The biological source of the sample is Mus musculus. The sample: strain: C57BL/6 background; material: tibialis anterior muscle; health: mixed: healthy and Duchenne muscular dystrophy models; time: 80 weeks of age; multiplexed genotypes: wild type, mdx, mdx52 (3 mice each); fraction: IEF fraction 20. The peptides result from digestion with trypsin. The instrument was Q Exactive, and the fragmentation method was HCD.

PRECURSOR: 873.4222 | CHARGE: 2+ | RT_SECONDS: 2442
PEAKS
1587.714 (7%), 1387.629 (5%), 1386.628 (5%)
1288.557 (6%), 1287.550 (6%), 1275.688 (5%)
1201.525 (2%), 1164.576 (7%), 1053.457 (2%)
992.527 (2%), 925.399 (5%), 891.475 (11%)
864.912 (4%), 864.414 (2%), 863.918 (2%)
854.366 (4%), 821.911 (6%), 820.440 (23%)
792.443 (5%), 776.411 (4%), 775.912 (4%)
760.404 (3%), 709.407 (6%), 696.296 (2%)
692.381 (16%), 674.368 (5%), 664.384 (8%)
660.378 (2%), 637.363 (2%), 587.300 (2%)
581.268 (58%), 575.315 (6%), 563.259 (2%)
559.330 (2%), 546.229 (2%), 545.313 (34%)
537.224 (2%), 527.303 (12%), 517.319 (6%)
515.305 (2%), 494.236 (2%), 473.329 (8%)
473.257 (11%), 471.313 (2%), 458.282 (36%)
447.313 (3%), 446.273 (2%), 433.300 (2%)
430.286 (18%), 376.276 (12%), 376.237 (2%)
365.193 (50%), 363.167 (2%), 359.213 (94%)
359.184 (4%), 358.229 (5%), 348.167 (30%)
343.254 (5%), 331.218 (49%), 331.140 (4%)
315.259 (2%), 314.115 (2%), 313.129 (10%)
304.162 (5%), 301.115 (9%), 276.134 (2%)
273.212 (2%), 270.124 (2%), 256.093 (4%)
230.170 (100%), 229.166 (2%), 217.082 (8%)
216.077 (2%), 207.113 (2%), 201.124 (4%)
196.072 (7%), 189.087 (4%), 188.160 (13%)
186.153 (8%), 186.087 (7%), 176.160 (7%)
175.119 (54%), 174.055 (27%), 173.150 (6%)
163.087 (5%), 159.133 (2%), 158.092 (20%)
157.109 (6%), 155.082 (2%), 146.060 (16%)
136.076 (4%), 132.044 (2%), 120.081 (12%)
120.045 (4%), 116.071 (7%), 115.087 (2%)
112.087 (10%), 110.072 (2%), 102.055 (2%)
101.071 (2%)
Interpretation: [+229.1629]-EDIQSVM[+15.9949]TEVRR, carrying a calcium ion in place of two protons (+37.947 Da) at an undetermined site
Estimated confidence: probable, 90%
Taxon: Mus musculus
Precursor neutral mass: 1744.830 Da
Fragment assignments:
101.07: imm. Q
102.06: imm. E
112.09: imm. R-NH3
157.11: y1-H2O
158.09: y1-NH3
175.12: y1
230.17: intact tag
331.22: y2
359.21: b1
430.29: y3
559.33: y4
660.38: y5
864.41: precursor-H2O++
864.91: precursor-NH3++
1387.63: y11